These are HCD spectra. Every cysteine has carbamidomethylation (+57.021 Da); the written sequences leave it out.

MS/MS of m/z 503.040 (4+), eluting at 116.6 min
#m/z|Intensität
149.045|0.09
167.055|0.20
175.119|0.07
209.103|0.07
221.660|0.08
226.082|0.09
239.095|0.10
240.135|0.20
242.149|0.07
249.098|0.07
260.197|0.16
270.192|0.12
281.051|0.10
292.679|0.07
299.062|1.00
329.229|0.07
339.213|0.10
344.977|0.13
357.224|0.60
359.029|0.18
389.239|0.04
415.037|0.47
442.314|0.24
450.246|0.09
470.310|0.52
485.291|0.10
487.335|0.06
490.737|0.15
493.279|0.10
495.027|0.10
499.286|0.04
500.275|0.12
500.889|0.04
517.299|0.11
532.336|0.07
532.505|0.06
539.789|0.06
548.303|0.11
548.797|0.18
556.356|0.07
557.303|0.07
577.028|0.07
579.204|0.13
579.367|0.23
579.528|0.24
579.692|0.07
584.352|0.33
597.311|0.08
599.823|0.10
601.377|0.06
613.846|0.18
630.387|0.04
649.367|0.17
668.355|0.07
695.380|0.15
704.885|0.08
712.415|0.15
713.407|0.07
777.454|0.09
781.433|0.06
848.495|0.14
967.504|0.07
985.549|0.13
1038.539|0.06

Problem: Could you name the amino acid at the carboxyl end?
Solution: Leucine or isoleucine, symbol L/I.

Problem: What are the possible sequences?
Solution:
- RISINQALQHAFIQEKI (confidence 99%)

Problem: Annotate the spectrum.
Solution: 260.20 y2, 389.24 y3, 517.30 y4, 630.39 y5, 777.45 y6, 848.50 y7, 985.55 y8, 493.28 y8²⁺, 557.30 y9²⁺, 613.85 y10²⁺, 649.37 y11²⁺, 713.41 y12²⁺, 270.19 b2, 357.22 b3, 470.31 b4, 584.35 b5, 292.68 b5²⁺, 712.42 b6, 499.29 y4-H2O, 500.28 y4-NH3, 548.30 y9-H2O²⁺, 548.80 y9-NH3²⁺, 704.89 y12-NH3²⁺, 339.21 b3-H2O, 695.38 b6-NH3, 329.23 a3, 442.31 a4, 556.36 a5, 209.10 int HA, 242.15 int LQ, 450.25 int ALQH

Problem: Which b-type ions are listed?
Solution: b2, b3, b4, b5 and b6.